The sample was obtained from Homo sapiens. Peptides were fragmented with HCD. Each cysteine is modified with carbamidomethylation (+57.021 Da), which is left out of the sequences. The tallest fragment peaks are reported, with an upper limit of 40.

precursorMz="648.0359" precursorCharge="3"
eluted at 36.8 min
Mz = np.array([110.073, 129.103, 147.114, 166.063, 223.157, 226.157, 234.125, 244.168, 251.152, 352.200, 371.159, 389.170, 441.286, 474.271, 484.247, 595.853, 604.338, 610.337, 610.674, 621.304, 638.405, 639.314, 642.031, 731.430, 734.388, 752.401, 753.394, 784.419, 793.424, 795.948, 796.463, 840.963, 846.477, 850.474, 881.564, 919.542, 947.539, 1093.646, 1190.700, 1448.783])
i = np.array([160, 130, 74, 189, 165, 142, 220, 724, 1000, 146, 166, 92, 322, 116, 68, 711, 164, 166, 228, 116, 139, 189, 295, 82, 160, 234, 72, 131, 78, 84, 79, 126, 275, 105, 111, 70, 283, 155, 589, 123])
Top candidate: LHTESALPPDGRPTLLPK
Certainty: near certain
Calculated monoisotopic mass: 1941.0684 Da | Precursor mass error: +9.0 ppm | Protein: Ectonucleotide pyrophosphatase/phosphodiesterase family member 7 (ENPP7, Q6UWV6) | Position in protein: 413-430 | Protein's organism: Homo sapiens
Fragment ions: 110.073: imm. H | 129.103: y1-H2O | 147.114: y1 | 223.157: a2 | 226.157: y2-H2O | 244.168: y2 | 251.152: b2 | 352.200: b3 | 389.170: internal TESA | 441.286: y8++ | 595.853: y11++ | 610.337: y17+++ | 610.674: y17+++ isotope | 621.304: b6-H2O | 639.314: b6 | 642.031: parent-H2O+++ | 731.430: y14++ | 734.388: b7-H2O | 752.401: b7 | 784.419: b15-H2O++ | 793.424: b15++ | 795.948: y15++ | 840.963: b16-H2O++ | 846.477: y16++ | 881.564: y8 | 1093.646: y10 | 1190.700: y11